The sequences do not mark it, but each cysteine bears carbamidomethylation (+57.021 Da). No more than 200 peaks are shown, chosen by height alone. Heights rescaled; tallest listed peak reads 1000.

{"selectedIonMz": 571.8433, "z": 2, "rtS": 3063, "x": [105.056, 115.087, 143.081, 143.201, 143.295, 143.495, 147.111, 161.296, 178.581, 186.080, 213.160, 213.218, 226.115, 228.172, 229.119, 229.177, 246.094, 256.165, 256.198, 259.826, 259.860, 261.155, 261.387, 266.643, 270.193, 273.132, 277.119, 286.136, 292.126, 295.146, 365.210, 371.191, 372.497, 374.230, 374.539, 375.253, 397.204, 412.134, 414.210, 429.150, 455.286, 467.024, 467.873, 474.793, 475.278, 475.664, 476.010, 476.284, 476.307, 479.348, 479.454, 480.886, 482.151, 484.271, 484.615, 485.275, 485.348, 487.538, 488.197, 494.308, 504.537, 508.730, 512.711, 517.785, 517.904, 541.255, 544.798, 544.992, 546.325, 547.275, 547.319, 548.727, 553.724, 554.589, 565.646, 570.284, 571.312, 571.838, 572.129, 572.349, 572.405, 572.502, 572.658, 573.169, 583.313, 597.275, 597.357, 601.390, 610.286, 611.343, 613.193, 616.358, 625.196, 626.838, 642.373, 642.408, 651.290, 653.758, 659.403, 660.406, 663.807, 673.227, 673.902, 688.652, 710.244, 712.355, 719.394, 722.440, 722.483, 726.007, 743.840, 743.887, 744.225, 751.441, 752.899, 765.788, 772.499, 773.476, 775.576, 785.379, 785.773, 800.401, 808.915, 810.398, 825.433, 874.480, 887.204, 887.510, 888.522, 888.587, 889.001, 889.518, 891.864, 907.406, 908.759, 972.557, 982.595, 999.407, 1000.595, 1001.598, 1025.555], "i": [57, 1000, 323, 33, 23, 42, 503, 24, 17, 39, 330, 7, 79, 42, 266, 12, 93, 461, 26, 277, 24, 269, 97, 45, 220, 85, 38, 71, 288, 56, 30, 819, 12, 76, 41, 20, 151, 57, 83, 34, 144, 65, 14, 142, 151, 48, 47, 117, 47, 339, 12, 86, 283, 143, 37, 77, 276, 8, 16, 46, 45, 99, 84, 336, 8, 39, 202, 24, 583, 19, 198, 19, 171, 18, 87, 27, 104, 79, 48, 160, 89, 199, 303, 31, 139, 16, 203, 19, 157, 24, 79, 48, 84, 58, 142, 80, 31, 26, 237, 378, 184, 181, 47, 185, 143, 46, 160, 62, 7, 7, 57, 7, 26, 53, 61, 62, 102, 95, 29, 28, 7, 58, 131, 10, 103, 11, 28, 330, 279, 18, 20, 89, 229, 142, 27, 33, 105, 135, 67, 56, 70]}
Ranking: {"(+43.01)-VLDIIATINK": "90%"}
Precursor error: +1.2 ppm | Backbone bonds with an ion: 8 of 9 | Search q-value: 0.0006
Peak identities: 115.087 [a1]; 371.191 [b3]; 546.325 [y5]; 147.111 [y1]; 256.165 [b2]; 887.510 [y8]; 143.081 [b1]; 261.155 [y2]; 659.403 [y6]; 597.357 [b5]; 475.278 [y4]; 455.286 [internal-LDII]; 484.271 [b4]; 642.373 [y6-NH3]; 982.595 [y9-H2O]; 772.499 [y7]; 571.838 [precursor++]; 485.275 [b4 iso1]; 1000.595 [y9]; 1001.598 [y9 iso1]; 751.441 [b7-H2O]; 228.172 [a2]; 229.177 [a2 iso1]

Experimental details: Sample from Homo sapiens. Recorded for this sample: strain: HepaRG; material: differentiated HepaRG cells; genotype: vector control. enzyme=trypsin. The instrument in this experiment was 6550 iFunnel Q-TOF LC/MS.